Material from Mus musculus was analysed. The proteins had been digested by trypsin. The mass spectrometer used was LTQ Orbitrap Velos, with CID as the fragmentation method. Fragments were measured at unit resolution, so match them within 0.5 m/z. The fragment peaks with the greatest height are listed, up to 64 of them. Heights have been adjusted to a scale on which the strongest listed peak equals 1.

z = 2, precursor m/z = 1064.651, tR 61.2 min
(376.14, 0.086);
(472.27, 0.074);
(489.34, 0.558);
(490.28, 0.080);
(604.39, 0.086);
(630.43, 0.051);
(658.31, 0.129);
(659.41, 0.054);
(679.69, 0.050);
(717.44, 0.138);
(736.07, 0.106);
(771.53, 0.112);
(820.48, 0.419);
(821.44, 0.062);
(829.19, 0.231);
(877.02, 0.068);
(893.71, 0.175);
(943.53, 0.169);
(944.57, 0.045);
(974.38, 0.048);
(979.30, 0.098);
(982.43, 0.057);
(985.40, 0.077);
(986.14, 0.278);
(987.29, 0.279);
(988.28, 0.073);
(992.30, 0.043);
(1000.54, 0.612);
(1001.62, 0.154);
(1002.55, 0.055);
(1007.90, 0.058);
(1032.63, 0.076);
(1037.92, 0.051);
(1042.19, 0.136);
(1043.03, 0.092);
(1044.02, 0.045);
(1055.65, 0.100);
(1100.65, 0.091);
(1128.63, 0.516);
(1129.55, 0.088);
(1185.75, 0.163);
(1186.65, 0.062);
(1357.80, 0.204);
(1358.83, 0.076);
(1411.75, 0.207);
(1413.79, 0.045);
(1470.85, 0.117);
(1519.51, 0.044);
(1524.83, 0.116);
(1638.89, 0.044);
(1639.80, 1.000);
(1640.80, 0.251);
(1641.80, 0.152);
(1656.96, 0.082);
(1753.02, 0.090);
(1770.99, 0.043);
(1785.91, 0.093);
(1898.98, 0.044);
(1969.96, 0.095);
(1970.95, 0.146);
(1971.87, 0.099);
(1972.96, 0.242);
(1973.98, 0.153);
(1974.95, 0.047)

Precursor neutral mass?
2127.287 Da [(m/z − 1.00728) × 2].

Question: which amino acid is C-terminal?
Lysine, i.e. K.

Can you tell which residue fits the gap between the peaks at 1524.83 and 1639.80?
The gap amounts to 114.97; the matching residue is aspartate (D) at residue mass 115.03.

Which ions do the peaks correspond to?
376.14: y1 +K[+229.1629]; 489.34: y2 +L; 604.39: y3 +D; 717.44: y4 +L; 943.53: y6 +PE; 1000.54: y7 +G; 1357.80: y8 +K[+229.1629]; 1470.85: y9 +L; 736.07: y9++; 1656.96: y11 +GE; 829.19: y11++; 1785.91: y12 +E; 893.71: y12++; 658.31: b4; 771.53: b5 +L; 1128.63: b6 +K[+229.1629]; 1185.75: b7 +G; 1411.75: b9 +PE; 1524.83: b10 +L; 1639.80: b11 +D; 820.48: b11++; 1753.02: b12 +L; 877.02: b12++; 982.43: y7-H2O; 1638.89: y11-H2O; 630.43: a4; 1100.65: a6; 1055.65: precursor-H2O++; 490.28: y2 isotope; 659.41: b4 isotope; 944.57: y6 isotope; 1001.62: y7 isotope; 1129.55: b6 isotope; 1186.65: b7 isotope; 1358.83: y8 isotope; 1640.80: b11 isotope

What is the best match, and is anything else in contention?
  [+229.1629]-IEGELK[+229.1629]GPELDLK[+229.1629] [99%]